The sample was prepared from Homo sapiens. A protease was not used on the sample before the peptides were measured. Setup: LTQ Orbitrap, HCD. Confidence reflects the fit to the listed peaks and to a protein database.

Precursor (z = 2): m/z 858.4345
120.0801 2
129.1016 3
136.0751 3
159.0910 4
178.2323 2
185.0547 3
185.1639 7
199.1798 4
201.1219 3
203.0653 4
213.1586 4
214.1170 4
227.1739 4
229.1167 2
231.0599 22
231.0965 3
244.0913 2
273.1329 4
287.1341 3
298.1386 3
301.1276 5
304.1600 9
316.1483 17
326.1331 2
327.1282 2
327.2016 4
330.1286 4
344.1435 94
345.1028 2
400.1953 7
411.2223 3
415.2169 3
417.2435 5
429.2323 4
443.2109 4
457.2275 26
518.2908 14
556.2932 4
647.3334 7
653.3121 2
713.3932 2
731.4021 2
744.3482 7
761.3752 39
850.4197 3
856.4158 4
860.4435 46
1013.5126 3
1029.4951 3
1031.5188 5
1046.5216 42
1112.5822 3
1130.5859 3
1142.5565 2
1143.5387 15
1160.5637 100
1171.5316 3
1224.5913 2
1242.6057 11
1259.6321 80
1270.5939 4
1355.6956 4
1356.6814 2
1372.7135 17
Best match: DDIIVNWVNETLRE
Chance of being right: 99%
Theoretical neutral mass: 1714.8526 Da
Mass error: +1.1 ppm
Species: Homo sapiens
Neutral mass: 1714.854 Da
Residues whose order the peaks leave open: R13-E14
Peaks accounted for: imm W 159.0910, IV-CO internal 185.1639, II-CO internal 199.1798, DI-CO internal 201.1219, a(2) 203.0653, IV internal 213.1586, VN internal 214.1170, II internal 227.1739, DI internal 229.1167, b(2) 231.0599, ET internal 231.0965, NE internal 244.0913, NW-CO internal 273.1329, y(2)-NH3 287.1341, NW internal 301.1276, y(2) 304.1600, a(3) 316.1483, b(3)-H2O 326.1331, IVN internal 327.2016, b(3) 344.1435, VNW internal 400.1953, y(3) 417.2435, a(4) 429.2323, b(4) 457.2275, y(4) 518.2908, b(5) 556.2932, y(5) 647.3334, b(6)-NH3 653.3121, y(6)-NH3 744.3482, y(6) 761.3752, b(7) 856.4158, y(7) 860.4435, y(8)-NH3 1029.4951, y(8) 1046.5216, y(9)-H2O 1142.5565, y(9)-NH3 1143.5387, y(9) 1160.5637, y(10)-NH3 1242.6057, y(10) 1259.6321, y(11)-NH3 1355.6956, y(11) 1372.7135